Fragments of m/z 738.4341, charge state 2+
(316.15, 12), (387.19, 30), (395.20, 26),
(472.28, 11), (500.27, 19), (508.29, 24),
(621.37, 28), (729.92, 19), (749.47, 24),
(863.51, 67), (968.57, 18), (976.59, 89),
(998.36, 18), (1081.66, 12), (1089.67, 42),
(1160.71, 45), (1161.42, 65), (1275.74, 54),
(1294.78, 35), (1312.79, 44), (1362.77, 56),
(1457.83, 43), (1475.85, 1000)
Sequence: LSDALLNKLIGRY
Estimated probability: 0.99
Calculated mass: 1474.8508 Da
Precursor mass error: +2.0 ppm
Intensity explained: 91%
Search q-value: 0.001
Protein match: Dual specificity protein kinase TTK (TTK, P33981)
Protein positions: 79-91
Observed mass: 1474.854 Da
Order not shown by the fragments: G11-R12
Ion assignments:
b3	316.15
b4	387.19
y3	395.20
a5	472.28
b5	500.27
y4	508.29
y5	621.37
prec-NH3 2+	729.92
y6	749.47
y7	863.51
b9	968.57
y8	976.59
b10	1081.66
y9	1089.67
y10	1160.71
y11	1275.74
b12	1294.78
y12	1362.77
prec	1475.85

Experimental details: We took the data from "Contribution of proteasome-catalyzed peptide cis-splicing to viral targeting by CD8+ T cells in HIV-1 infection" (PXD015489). The material is from Homo sapiens. Sample details: strain: C8166; material: T cell line cells; treatment: uninfected; extract: HLA class I-bound peptides (W6/32 immunoprecipitation). No digest: the peptides were measured without adding a protease. Acquisition was done on Orbitrap Fusion Lumos.